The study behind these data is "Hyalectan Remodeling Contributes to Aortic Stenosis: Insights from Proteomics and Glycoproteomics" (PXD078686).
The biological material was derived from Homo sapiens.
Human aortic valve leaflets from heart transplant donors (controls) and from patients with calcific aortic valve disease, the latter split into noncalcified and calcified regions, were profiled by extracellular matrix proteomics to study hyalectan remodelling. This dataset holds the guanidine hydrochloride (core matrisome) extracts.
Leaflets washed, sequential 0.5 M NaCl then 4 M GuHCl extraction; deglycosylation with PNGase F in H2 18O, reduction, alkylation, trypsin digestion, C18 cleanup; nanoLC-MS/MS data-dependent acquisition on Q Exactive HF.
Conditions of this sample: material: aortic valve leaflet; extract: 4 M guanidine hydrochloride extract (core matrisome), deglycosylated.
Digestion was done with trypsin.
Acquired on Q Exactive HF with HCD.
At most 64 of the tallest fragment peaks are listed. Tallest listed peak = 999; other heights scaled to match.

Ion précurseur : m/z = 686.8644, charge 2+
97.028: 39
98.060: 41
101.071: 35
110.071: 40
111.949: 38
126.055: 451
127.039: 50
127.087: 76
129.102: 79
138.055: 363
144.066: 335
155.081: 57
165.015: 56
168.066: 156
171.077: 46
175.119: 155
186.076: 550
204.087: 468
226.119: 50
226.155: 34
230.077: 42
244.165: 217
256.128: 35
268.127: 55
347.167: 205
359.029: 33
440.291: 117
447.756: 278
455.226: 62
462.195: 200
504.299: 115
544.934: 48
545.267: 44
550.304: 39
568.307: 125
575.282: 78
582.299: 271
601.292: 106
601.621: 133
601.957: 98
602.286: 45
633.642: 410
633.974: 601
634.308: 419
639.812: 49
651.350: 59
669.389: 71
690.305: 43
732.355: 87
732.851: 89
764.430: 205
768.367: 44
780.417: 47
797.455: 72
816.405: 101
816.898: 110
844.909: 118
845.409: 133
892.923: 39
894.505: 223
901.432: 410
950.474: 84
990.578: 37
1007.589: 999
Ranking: {"IPQT(+365.13)QPVPK": 0.90}
Monoisotopic mass: 1371.7133 Da | Error: +0.7 ppm | Explained intensity: 47% | Backbone bonds with an ion: 5 of 8 | Protein: Target of Nesh-SH3 (ABI3BP, Q7Z7G0) | Residues: 545-553 | Taxon: Homo sapiens
Assignments: 101.071 imm. Q; 129.102 y1-H2O; 138.055 HexNAc fragment; 144.066 HexNAc fragment; 168.066 HexNAc-2H2O; 186.076 HexNAc-H2O; 204.087 HexNAc; 226.119 int(PQ); 226.155 y2-H2O; 244.165 y2; 440.291 y4; 447.756 y8++; 455.226 int(PQTQ); 504.299 Y0++; 550.304 b5-H2O; 568.307 b5; 651.350 int(PQTQPV); 669.389 y6; 764.430 b7; 780.417 y7-NH3; 797.455 y7; 894.505 y8; 1007.589 Y0